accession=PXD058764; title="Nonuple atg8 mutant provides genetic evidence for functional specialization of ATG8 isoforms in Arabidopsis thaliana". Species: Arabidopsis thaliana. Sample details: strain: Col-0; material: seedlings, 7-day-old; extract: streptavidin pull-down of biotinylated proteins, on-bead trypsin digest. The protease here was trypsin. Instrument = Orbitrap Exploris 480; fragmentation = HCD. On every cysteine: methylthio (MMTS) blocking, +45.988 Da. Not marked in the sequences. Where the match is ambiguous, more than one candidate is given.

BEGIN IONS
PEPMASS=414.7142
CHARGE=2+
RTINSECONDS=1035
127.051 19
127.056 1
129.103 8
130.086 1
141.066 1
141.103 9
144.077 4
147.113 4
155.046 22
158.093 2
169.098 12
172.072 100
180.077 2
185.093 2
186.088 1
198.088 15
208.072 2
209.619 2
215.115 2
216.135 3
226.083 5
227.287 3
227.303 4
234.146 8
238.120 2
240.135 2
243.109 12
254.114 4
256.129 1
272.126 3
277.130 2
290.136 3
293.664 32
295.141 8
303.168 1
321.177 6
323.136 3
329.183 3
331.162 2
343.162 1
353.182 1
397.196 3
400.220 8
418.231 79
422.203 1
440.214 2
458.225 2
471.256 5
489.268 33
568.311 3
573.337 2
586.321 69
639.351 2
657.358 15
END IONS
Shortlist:
- GNAPAPSSK (very strong, 99%)
Mods: none
Precursor mass error: +0.1 ppm
Share of listed intensity explained: 87%
Backbone bonds with an ion: 7 of 8
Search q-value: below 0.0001
Measured neutral mass: 827.414 Da
Residues whose order the peaks leave open: G1-N2
Fragment annotation: 129.103 -> y(1)-H2O+, 130.086 -> y(1)-NH3+, 141.103 -> AP-CO internal, 144.077 -> a(2)+, 147.113 -> y(1)+, 155.046 -> b(2)-NH3+, 158.093 -> NA-CO internal, 169.098 -> AP internal, 172.072 -> b(2)+, 185.093 -> PS internal, 186.088 -> NA internal, 209.619 -> y(4)++, 215.115 -> a(3)+, 216.135 -> y(2)-H2O+, 226.083 -> b(3)-NH3+, 234.146 -> y(2)+, 238.120 -> APS-H2O internal, 240.135 -> APA internal, 243.109 -> b(3)+, 254.114 -> PSS-H2O internal, 256.129 -> APS internal, 272.126 -> PSS internal, 293.664 -> y(6)++, 303.168 -> y(3)-H2O+, 321.177 -> y(3)+, 323.136 -> b(4)-NH3+, 329.183 -> y(7)++, 343.162 -> APSS internal, 353.182 -> PAPS internal, 400.220 -> y(4)-H2O+, 418.231 -> y(4)+, 440.214 -> PAPSS internal, 471.256 -> y(5)-H2O+, 489.268 -> y(5)+, 568.311 -> y(6)-H2O+, 586.321 -> y(6)+, 639.351 -> y(7)-H2O+, 657.358 -> y(7)+